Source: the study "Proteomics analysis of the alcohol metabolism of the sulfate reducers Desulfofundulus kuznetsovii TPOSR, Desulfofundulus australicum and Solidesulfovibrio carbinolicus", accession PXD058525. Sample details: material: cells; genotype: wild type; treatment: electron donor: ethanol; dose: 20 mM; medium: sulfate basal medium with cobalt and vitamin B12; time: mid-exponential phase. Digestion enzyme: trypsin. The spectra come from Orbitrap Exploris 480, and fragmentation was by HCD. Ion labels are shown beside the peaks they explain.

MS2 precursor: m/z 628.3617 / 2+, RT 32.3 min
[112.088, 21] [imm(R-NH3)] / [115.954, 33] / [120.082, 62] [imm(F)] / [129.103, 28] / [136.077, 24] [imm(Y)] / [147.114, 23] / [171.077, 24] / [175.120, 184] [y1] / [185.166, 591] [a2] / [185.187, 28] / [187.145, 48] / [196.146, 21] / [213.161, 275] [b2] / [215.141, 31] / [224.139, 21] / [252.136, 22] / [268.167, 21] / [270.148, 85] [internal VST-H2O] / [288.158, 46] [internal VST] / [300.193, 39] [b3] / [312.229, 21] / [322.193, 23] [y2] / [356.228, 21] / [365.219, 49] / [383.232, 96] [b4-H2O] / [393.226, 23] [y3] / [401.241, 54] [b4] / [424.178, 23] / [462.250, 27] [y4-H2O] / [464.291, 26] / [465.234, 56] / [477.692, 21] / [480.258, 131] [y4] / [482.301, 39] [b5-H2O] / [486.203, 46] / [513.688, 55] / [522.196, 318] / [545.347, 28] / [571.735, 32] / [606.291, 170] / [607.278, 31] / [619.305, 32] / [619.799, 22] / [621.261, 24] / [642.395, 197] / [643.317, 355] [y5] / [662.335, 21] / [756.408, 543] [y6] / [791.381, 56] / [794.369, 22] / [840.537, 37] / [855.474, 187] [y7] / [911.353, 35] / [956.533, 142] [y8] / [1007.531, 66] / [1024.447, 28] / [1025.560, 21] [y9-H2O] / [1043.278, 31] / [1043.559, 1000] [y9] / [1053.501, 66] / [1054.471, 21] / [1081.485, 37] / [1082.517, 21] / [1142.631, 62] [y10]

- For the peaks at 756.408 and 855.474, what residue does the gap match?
  Gap 99.066: valine (V), residue mass 99.068.

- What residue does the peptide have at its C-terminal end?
  Residue: arginine (R).

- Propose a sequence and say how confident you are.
  * LVSTVLYSAFR (prob. 99%)